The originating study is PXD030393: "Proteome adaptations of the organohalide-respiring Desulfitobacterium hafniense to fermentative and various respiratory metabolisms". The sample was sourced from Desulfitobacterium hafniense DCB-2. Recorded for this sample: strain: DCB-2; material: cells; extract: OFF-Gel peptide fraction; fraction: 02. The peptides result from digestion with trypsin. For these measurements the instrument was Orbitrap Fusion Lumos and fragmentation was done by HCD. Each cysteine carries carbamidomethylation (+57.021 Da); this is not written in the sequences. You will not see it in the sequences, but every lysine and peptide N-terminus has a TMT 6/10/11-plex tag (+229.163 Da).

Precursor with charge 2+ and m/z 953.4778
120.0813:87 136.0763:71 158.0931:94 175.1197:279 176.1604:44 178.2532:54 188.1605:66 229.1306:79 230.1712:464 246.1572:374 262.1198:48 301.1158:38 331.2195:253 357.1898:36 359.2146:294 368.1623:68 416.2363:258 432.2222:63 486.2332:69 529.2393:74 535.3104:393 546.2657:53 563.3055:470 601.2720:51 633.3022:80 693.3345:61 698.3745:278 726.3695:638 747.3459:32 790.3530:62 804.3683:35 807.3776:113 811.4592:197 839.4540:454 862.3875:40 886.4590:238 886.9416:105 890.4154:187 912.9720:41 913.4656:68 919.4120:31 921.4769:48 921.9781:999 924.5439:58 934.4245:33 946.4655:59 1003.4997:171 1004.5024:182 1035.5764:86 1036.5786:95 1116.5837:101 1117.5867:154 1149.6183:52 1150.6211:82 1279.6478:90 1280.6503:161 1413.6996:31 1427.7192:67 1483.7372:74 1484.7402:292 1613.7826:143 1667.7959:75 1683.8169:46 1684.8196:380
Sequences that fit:
1) EGFYILM[Oxidation]NFNGEAR (prob. 99%)
Modifications: oxidation on M7
Mass error: +6.1 ppm
Explained intensity: 64%
Neutral mass: 1904.941 Da
Order not fixed by the main ion series: L6-M7, G11-E12
Explained peaks: 175.12 [y1] | 246.16 [y2] | 432.22 [y4] | 546.27 [y5] | 693.33 [y6] | 807.38 [y7] | 359.21 [b1] | 416.24 [b2] | 563.31 [b3] | 726.37 [b4] | 839.45 [b5] | 158.09 [y1-17] | 229.13 [y2-17] | 357.19 [y3-18] | 529.24 [y5-17] | 790.35 [y7-17] | 890.42 [y8-64] | 1003.50 [y9-64] | 1116.58 [y10-64] | 1279.65 [y11-64] | 1483.74 [y13-64] | 1035.58 [b7-64] | 1149.62 [b8-64] | 331.22 [a1] | 535.31 [a3] | 698.37 [a4] | 811.46 [a5] | 921.48 [precursor-64^2] | 262.12 [int(NF)] | 301.12 [int(NGE)] | 368.16 [int(GFY)] | 120.08 [imm F] | 136.08 [imm Y] | 230.17 [intact tag] | 1004.50 [y9-64+i] | 1036.58 [b7-64+i]